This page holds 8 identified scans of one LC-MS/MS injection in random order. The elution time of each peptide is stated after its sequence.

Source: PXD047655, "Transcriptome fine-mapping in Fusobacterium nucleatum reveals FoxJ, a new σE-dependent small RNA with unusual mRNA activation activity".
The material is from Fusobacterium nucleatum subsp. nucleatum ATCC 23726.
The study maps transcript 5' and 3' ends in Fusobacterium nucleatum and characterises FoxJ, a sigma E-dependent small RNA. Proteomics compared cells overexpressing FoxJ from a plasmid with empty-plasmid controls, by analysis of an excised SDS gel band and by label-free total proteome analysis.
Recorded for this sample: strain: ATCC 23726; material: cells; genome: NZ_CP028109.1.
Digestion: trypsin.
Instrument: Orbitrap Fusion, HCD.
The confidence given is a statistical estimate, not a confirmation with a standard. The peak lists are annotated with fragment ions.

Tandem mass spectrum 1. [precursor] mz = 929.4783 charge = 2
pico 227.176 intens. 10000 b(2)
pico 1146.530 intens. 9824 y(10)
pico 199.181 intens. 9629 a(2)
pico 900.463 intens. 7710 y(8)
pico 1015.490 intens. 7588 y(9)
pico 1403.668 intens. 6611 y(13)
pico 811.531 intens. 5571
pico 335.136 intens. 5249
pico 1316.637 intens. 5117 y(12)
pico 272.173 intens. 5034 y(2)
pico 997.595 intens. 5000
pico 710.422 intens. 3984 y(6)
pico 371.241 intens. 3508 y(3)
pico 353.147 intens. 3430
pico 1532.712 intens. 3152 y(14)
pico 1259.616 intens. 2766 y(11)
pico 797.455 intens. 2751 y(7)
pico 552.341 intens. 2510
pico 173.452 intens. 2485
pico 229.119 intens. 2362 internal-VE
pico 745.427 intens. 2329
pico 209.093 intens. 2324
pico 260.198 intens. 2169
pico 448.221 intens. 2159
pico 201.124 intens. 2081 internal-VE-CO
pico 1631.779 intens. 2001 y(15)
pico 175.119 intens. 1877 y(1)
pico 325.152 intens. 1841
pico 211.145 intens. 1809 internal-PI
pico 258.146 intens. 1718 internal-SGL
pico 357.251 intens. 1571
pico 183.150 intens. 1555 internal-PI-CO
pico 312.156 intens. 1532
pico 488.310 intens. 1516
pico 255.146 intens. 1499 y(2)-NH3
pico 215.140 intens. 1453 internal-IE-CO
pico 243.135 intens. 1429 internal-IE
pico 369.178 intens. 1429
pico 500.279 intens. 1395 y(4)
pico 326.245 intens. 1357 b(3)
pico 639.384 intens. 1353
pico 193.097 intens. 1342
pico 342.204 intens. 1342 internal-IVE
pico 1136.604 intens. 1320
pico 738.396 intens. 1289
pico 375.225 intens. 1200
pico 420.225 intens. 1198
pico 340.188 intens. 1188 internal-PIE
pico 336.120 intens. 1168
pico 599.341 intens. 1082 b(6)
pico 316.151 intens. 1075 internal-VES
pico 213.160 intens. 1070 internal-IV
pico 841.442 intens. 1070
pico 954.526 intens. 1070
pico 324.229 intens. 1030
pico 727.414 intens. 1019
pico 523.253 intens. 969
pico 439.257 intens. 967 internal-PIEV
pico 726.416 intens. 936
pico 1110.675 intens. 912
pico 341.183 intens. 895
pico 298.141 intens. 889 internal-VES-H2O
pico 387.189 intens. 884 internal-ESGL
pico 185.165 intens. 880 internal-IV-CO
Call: LIVESGLMDCSPIEVPR 0.99
RT (min): 103.8

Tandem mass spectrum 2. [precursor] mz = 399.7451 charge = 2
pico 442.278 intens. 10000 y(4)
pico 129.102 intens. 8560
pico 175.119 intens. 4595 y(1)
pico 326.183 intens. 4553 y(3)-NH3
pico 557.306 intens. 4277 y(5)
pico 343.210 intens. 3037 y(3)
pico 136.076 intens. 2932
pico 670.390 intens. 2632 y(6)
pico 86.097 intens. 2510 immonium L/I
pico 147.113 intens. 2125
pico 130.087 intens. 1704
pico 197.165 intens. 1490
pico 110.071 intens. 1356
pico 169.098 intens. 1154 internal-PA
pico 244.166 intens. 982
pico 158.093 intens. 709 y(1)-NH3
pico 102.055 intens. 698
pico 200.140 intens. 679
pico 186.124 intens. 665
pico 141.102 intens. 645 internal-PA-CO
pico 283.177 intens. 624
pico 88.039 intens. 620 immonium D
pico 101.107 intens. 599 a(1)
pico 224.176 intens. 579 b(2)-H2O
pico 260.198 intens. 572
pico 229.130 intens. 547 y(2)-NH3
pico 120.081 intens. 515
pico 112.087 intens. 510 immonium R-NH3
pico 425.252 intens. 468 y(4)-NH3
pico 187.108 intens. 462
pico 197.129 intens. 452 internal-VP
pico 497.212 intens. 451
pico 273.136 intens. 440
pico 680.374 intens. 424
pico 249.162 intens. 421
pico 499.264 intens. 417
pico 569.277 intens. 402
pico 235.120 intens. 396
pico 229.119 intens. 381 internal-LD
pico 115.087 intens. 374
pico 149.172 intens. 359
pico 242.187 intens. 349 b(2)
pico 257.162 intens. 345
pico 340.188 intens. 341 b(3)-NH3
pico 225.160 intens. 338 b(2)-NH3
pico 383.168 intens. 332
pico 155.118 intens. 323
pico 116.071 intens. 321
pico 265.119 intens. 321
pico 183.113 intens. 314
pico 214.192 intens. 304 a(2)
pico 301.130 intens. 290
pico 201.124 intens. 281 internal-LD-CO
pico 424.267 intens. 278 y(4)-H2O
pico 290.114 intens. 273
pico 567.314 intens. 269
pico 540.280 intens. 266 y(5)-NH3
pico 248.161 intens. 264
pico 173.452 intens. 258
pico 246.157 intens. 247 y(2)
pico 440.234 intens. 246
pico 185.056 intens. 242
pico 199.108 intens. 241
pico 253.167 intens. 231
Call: KLDVPAR 0.99
RT (min): 34.2

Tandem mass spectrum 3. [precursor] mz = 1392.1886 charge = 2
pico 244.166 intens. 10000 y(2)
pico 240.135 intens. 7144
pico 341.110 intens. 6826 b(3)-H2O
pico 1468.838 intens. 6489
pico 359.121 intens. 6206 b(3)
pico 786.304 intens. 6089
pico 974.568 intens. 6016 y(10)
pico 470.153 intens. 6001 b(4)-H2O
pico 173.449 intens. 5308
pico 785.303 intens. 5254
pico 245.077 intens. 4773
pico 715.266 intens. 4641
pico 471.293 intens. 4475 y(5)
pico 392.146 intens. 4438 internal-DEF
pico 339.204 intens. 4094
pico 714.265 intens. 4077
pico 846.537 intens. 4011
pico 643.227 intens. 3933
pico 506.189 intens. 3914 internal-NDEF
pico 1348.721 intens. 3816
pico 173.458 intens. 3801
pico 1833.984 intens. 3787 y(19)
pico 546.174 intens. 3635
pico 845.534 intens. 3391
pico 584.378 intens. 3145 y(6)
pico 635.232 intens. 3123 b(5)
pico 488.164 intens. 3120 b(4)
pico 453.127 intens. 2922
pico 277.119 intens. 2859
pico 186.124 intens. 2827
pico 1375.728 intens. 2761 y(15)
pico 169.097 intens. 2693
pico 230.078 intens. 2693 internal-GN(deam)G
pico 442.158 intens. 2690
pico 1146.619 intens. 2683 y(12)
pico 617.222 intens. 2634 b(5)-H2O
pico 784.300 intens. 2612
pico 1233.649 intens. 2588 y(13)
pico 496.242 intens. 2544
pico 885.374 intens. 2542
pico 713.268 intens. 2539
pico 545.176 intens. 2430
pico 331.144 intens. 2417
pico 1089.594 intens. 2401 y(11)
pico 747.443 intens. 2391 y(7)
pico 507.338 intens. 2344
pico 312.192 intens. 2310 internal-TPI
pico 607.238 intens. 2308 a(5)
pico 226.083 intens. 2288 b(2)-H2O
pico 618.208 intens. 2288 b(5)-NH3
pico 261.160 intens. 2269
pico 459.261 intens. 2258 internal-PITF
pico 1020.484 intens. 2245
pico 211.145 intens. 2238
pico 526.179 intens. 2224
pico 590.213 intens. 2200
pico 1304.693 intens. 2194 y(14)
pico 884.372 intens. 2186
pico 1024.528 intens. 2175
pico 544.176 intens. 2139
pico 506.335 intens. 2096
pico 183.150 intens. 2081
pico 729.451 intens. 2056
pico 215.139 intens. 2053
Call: ENDEFITTPITFAASGN(deam)GGLYLGGIPK 0.99
RT (min): 121.8

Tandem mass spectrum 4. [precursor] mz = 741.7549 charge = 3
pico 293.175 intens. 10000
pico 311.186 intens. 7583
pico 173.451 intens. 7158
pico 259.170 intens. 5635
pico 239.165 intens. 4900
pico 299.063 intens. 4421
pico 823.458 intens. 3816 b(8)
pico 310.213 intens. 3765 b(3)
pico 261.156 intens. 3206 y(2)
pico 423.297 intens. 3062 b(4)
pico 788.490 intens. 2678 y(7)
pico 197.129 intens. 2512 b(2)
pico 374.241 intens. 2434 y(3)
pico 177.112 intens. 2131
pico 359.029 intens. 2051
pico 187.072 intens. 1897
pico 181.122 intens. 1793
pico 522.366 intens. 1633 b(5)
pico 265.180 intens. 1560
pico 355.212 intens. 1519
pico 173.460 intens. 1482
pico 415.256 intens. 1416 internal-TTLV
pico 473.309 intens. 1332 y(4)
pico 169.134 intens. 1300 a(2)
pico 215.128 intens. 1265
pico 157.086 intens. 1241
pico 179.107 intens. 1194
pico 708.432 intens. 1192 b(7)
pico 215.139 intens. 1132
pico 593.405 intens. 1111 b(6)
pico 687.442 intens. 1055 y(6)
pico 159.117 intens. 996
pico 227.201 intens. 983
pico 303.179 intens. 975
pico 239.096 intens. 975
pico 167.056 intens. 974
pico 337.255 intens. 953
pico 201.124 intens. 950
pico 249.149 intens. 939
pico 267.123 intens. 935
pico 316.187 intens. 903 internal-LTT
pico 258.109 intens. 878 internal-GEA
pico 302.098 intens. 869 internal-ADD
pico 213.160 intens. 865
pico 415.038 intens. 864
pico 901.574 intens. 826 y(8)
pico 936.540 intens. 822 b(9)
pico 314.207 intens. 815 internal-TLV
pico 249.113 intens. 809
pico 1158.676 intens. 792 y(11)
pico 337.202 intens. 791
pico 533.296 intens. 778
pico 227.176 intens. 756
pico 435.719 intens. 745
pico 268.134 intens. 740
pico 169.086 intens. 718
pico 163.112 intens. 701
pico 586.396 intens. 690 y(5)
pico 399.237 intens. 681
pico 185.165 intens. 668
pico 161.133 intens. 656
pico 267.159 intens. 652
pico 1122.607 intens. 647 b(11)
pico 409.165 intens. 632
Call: PVLIVADDIEGEALTTLVINK 0.99
RT (min): 137.5

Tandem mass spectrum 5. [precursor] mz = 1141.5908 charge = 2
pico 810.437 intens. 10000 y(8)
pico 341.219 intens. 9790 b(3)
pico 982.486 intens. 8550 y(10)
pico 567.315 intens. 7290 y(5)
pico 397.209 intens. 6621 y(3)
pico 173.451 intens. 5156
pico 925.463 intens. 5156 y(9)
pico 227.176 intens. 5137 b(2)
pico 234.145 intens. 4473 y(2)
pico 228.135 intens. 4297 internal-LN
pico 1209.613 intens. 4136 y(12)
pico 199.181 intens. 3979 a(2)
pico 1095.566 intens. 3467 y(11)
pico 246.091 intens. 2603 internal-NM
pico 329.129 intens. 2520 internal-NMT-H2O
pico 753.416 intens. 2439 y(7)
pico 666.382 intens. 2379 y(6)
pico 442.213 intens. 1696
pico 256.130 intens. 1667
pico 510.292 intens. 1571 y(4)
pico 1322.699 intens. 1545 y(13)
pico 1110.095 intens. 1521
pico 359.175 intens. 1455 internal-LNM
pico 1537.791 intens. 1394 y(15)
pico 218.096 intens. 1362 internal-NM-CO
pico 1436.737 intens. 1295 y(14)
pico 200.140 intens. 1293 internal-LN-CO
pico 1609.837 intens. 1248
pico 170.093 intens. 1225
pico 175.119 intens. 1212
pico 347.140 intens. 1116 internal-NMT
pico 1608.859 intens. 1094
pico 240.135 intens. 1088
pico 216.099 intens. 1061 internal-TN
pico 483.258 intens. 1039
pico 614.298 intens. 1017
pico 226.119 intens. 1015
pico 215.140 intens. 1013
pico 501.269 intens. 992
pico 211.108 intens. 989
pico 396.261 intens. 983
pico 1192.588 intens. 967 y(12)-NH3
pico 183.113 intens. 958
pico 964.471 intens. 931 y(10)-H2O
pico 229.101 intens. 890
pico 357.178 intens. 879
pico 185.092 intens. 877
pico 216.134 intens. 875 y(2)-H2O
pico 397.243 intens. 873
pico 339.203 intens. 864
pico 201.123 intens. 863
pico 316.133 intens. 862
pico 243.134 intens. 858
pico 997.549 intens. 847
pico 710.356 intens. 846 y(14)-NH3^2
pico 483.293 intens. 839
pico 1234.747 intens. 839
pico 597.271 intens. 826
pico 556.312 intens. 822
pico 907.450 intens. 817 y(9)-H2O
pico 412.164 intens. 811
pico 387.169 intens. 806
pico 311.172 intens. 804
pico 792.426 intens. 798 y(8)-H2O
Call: ILNMTTATNINLGN(deam)GSVGLYSK 0.99
RT (min): 96.8

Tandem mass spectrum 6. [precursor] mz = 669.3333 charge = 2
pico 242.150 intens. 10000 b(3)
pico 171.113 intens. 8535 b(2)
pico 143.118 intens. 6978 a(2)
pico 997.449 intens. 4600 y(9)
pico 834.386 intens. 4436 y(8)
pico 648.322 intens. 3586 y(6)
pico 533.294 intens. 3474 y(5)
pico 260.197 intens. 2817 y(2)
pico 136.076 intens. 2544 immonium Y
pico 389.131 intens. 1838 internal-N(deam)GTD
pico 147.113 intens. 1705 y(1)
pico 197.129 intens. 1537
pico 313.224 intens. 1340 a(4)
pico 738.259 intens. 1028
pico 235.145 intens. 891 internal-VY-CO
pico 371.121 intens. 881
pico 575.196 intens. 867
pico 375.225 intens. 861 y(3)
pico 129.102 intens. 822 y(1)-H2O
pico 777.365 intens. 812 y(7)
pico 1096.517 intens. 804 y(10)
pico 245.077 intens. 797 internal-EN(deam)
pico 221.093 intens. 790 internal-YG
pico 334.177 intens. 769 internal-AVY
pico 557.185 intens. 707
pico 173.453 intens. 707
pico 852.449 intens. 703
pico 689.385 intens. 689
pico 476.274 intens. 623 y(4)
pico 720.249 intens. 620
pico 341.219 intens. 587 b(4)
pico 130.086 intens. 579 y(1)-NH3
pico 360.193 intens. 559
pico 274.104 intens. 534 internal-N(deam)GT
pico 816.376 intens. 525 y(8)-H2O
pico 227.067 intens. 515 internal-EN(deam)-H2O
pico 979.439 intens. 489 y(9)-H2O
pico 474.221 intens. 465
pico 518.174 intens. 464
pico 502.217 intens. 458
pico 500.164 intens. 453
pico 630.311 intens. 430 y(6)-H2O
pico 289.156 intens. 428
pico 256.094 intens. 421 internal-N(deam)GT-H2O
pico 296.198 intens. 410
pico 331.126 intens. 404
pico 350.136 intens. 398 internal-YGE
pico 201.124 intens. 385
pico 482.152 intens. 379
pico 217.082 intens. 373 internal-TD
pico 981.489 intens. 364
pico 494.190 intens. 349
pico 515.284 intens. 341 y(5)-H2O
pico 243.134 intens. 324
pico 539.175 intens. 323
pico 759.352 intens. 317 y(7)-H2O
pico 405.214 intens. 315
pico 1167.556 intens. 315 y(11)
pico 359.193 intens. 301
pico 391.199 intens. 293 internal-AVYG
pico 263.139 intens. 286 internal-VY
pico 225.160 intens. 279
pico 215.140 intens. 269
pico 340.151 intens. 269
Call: GLAVYGEN(deam)GTDIK 0.99
RT (min): 63.1

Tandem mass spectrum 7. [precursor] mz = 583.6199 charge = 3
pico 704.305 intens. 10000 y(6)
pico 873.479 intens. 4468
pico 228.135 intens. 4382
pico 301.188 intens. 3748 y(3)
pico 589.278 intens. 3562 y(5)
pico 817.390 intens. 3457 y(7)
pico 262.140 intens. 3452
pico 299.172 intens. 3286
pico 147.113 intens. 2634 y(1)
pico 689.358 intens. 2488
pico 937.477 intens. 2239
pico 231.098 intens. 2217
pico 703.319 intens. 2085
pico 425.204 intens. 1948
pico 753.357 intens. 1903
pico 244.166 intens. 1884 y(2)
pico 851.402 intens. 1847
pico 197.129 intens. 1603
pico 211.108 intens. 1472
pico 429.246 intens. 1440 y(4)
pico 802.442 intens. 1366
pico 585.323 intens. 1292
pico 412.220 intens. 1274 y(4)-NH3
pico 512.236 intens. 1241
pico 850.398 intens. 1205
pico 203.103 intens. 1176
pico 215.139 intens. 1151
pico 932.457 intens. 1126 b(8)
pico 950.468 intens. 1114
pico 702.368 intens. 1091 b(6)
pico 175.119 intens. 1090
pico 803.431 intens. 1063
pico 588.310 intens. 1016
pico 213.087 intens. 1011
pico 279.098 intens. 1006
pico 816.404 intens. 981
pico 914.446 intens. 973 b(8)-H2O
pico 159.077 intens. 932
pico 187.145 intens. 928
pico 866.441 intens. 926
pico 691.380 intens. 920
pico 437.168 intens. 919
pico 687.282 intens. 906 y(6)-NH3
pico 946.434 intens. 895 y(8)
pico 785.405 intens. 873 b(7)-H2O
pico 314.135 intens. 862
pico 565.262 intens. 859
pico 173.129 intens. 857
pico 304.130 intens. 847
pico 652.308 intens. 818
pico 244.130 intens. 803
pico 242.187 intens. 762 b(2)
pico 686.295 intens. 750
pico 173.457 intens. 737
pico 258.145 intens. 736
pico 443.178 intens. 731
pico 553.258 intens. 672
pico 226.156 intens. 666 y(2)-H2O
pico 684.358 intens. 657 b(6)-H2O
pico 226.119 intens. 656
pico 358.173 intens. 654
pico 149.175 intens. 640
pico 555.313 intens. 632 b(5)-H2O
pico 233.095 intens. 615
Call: LKTETETEIN(deam)C(cam)QGPK 0.98
RT (min): 40.3

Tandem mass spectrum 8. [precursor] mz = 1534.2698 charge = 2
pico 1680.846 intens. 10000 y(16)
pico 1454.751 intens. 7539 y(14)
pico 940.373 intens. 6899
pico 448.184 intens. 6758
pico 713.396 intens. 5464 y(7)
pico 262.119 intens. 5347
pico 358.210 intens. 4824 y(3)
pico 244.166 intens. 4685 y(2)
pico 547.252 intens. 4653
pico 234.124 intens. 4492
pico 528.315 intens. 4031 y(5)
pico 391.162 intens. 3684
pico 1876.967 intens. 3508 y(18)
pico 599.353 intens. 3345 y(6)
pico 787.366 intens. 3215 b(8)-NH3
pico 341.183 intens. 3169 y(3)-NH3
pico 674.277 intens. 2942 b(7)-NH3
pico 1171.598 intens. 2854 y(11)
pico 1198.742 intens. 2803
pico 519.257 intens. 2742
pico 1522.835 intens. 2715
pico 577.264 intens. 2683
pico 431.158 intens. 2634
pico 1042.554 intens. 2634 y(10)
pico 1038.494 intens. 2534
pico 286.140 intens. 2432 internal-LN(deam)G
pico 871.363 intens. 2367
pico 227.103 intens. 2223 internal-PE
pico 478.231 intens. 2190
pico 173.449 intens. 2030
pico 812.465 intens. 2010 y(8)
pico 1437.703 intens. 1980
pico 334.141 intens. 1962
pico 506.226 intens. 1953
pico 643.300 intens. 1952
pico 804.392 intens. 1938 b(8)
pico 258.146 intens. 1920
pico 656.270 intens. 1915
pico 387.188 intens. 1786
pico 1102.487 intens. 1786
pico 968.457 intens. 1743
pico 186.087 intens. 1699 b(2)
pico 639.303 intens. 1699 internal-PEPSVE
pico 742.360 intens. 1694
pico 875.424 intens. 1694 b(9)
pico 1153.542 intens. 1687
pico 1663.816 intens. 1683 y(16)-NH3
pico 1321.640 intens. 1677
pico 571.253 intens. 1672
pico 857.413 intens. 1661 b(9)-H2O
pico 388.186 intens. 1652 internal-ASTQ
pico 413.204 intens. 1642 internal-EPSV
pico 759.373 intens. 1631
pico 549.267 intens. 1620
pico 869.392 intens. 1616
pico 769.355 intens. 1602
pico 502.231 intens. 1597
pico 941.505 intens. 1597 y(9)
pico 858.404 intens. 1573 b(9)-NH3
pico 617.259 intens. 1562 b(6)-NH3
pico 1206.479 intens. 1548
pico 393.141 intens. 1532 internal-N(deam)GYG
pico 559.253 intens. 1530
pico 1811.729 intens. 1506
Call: ANLN(deam)GYGIASTQPVPEPSVETEVNAGINPK 0.85
RT (min): 88.8